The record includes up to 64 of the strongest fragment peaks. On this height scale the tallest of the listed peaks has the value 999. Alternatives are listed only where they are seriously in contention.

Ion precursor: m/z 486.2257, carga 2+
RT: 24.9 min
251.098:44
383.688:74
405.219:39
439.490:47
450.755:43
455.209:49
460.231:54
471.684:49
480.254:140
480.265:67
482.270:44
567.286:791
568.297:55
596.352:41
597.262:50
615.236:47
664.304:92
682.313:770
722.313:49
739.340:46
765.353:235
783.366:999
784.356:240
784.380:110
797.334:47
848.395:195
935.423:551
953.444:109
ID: STTDSGTFR [0.99]
PTMs: none; Error: +1.3 ppm; Cleavages seen: 5 of 8; Observed mass: 970.437 Da; Residues whose order the peaks leave open: S1-T2, G6-F8
Matched peaks: 405.219 y3-18, 480.254 y4, 567.286 y5, 664.304 y6-18, 682.313 y6, 765.353 y7-18, 783.366 y7, 797.334 b8

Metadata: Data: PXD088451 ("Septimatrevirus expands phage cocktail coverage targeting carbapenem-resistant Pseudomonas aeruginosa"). enzyme=trypsin. Instrument of acquisition: timsTOF HT.